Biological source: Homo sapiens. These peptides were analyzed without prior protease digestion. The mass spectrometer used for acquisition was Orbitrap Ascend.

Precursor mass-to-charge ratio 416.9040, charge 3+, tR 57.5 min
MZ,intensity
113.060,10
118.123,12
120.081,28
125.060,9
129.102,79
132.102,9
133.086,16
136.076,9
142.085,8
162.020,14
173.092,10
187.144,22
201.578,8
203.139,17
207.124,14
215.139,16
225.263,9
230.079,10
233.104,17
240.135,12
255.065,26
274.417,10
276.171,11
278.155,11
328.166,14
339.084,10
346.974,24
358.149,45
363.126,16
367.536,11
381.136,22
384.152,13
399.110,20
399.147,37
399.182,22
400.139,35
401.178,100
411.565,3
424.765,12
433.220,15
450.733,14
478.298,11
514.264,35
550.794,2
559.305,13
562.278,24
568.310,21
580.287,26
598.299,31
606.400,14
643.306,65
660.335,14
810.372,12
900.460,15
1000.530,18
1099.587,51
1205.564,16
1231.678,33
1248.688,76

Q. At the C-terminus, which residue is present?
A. Leucine or isoleucine, L/I.

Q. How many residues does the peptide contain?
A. Its length is 10 residues.

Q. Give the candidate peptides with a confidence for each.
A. REDLEKFKAL (confident, 99%)

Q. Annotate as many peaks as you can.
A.
  401.178 b3
  643.306 b5
  1099.587 b9-H2O
  514.264 b4
  120.081 imm(F)
  203.139 y2
  900.460 b7-H2O
  606.400 y5
  450.733 b7-H2O++
  559.305 b9++
  384.152 b3-NH3
  424.765 y7++
  132.102 y1
  550.794 b9-NH3++

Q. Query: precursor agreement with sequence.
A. Theoretical m/z = 416.9031, thus error = +2.2 ppm.